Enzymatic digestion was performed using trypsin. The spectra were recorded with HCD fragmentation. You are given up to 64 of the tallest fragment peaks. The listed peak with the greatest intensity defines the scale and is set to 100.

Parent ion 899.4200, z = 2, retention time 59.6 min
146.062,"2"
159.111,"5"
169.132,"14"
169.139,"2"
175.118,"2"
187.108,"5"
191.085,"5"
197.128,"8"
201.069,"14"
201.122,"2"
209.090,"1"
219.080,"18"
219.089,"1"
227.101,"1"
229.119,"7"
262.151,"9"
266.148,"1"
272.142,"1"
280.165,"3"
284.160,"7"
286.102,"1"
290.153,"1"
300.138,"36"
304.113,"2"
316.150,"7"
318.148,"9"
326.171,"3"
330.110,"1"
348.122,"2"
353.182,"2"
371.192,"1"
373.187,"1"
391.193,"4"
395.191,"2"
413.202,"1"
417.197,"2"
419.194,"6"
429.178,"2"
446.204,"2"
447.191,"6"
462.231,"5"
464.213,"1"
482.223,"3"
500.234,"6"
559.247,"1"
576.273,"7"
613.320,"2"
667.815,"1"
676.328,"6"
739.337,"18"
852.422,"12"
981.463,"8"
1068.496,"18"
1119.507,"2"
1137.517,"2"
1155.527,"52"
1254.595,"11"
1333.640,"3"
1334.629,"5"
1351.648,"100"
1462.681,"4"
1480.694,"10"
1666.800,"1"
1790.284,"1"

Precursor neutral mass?
1796.825 Da, calculated as (m/z − 1.00728) × 2.

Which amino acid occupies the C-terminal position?
Arginine [R].

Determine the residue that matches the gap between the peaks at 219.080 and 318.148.
gap=99.068; residue=valine (V); residue mass=99.068

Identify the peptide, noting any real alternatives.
{"MSVEPVSSEIYNAESR": "high"}

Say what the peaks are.
159.11 internal SV-CO
169.13 internal PV-CO
175.12 y1
187.11 internal SV
191.09 a2
197.13 internal PV
201.07 b2-H2O
201.12 internal VE-CO
209.09 internal EP-H2O
219.08 b2
227.10 internal EP
229.12 internal VE
262.15 y2
266.15 internal PVS-H2O
284.16 internal PVS
286.10 internal SSE-H2O
290.15 a3
300.14 b3-H2O
304.11 internal SSE
316.15 internal SVE
318.15 b3
326.17 internal VEP
371.19 internal PVSS
373.19 y3-H2O
391.19 y3
413.20 internal SVEP
417.20 internal SSEI
419.19 a4
429.18 b4-H2O
447.19 b4
462.23 y4
500.23 internal PVSSE
559.25 y5-NH3
576.27 y5
613.32 internal PVSSEI
667.82 y12-NH3^2+
676.33 y12^2+
739.34 y6
852.42 y7
981.46 y8
1068.50 y9
1137.52 y10-H2O
1155.53 y10
1254.60 y11
1333.64 y12-H2O
1334.63 y12-NH3
1351.65 y12
1462.68 y13-H2O
1480.69 y13
1666.80 y15